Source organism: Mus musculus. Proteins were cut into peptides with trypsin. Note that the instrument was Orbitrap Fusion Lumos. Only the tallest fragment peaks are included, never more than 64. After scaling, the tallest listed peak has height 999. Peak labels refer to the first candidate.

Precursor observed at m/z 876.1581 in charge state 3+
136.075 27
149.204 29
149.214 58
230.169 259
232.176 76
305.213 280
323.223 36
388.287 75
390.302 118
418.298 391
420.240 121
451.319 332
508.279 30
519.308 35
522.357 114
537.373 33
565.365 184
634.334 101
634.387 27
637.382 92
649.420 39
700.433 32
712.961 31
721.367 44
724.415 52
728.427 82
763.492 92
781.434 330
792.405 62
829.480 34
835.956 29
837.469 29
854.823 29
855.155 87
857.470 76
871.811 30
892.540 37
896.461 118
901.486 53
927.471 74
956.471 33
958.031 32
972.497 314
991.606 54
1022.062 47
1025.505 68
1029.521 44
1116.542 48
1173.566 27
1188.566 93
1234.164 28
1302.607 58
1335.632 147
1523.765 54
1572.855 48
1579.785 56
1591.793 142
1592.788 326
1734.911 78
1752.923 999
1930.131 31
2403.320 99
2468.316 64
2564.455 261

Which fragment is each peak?
451.32 (y1 +K[TMTpro]), 522.36 (y2 +A), 763.49 (y4 +LQ), 892.54 (y5 +E), 991.61 (y6 +V), 420.24 (b1 +[TMTpro]-D), 519.31 (b2 +V), 634.33 (b3 +D), 721.37 (b4 +S), 792.41 (b5 +A), 1734.91 (b10), 854.82 (precursor-CH4SO+++), 136.08 (Imm-Y), 305.21 (tag ion)

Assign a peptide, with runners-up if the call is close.
[TMTpro]-DVDSAYM[Oxidation]TK[TMTpro]VELQAK[TMTpro] (prob. 99%)

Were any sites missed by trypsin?
n = 1; after K9.

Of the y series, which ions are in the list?
y1, y2, y4, y5 and y6.